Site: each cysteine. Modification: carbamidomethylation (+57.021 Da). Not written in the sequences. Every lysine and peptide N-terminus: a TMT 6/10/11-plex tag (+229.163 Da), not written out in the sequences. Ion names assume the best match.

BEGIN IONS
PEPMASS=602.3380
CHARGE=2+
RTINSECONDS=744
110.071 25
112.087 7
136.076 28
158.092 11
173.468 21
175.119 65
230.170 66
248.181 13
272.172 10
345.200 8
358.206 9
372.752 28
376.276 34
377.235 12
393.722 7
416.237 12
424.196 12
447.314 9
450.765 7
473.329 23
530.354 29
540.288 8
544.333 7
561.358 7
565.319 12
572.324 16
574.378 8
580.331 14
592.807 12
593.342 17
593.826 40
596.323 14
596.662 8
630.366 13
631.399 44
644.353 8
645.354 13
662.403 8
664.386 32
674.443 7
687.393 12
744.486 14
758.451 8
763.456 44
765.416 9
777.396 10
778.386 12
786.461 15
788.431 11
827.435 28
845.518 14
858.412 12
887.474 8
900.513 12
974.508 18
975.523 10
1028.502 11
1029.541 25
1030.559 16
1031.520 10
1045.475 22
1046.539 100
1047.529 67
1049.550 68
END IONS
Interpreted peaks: 175.119 = y1, 540.288 = y4, 827.435 = y7, 377.235 = b1, 565.319 = b3, 664.386 = b4, 763.456 = b5, 900.513 = b6, 450.765 = b6 2+, 1029.541 = b7, 158.092 = y1-NH3, 424.196 = y3-NH3, 593.342 = precursor-H2O 2+, 593.826 = precursor-NH3 2+, 110.071 = imm H, 112.087 = imm R-NH3, 230.170 = intact tag
Best candidate: FSTVVHER
Chance of being right: 0.98
Next best: none
Mods: only the fixed ones
Formula: C51[13C]4H87N14[15N]O15
Calculated mass: 1202.6611 Da
Mass error: +0.3 ppm
Share of listed intensity explained: 33%
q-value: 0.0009
Measured neutral mass: 1202.661 Da
Residues whose order the peaks leave open: S2-T3

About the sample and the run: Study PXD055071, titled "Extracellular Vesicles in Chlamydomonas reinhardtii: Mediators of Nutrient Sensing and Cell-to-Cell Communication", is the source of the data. Species: Chlamydomonas reinhardtii. The sample: material: extracellular vesicles from culture medium. Proteolysis: trypsin. MS/MS on Orbitrap Fusion, fragmentation by HCD.